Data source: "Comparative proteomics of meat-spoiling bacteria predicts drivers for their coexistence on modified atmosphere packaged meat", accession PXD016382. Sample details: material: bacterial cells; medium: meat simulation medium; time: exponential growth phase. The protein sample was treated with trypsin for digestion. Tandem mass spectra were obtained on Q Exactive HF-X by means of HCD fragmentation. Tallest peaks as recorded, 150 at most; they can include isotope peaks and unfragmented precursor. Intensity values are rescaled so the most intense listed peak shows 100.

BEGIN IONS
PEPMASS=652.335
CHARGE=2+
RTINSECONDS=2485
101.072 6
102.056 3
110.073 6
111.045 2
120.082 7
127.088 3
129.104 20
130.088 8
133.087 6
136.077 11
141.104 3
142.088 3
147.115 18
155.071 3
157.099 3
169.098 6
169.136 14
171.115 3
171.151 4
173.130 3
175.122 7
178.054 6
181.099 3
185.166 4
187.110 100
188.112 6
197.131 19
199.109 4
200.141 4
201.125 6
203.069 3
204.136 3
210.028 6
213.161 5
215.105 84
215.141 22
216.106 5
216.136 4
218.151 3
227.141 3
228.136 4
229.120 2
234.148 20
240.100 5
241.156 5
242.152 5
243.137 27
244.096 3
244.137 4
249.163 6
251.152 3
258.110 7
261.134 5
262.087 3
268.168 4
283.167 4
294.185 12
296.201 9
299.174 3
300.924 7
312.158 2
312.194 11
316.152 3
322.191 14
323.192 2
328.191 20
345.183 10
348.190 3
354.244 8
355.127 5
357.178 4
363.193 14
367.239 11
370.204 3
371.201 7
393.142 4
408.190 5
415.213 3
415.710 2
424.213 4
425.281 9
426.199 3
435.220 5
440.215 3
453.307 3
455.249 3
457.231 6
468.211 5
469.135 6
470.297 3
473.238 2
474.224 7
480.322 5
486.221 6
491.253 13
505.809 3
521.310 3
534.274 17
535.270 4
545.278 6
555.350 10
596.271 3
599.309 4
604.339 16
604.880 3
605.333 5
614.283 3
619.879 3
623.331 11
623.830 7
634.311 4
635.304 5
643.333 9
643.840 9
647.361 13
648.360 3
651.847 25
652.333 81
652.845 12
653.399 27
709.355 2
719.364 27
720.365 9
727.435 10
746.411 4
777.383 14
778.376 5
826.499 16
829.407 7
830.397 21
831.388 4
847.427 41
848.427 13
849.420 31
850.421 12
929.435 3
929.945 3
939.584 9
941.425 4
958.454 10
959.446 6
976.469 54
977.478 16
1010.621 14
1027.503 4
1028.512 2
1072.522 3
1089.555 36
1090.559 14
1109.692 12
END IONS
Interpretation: DVLEQDLQESK [high]
Formula: C54H90N14O23
Explained intensity: 55%
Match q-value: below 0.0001
Source protein: Enterotoxin (KII88_03905, A0AB35FYU5)
Protein positions: 675-685
Organism: Leuconostoc gelidum
Order not shown by the fragments: D1-V2
Labelled peaks: imm(Q) (101.072) | imm(E) (102.056) | y1-H2O (129.104) | y1-NH3 (130.088) | y1 (147.115) | internal VL-CO (185.166) | a2 (187.110) | a2 iso1 (188.112) | internal DL-CO (201.125) | internal VL (213.161) | b2 (215.105) | internal LE-CO (215.141) | b2 iso1 (216.106) | y2-H2O (216.136) | internal DL (229.120) | y2 (234.148) | internal EQ-H2O (240.100) | internal LQ (242.152) | internal LE (243.137) | internal QD (244.096) | internal EQ (258.110) | b3 (328.191) | y3-H2O (345.183) | y3 (363.193) | y7-H2O^2+ (415.213) | y7^2+ (424.213) | b4 (457.231) | y4-H2O (473.238) | y4-NH3 (474.224) | y4 (491.253) | y9^2+ (545.278) | y5 (604.339) | prec-H2O^2+ (643.333) | prec-H2O^2+ iso1 (643.840) | prec^2+ (652.333) | y6 (719.364) | y6 iso1 (720.365) | y7-H2O (829.407) | y7-NH3 (830.397) | y7 (847.427) | y7 iso1 (848.427) | y8-H2O (958.454) | y8 (976.469) | y8 iso1 (977.478) | y9-NH3 (1072.522) | y9 (1089.555) | y9 iso1 (1090.559)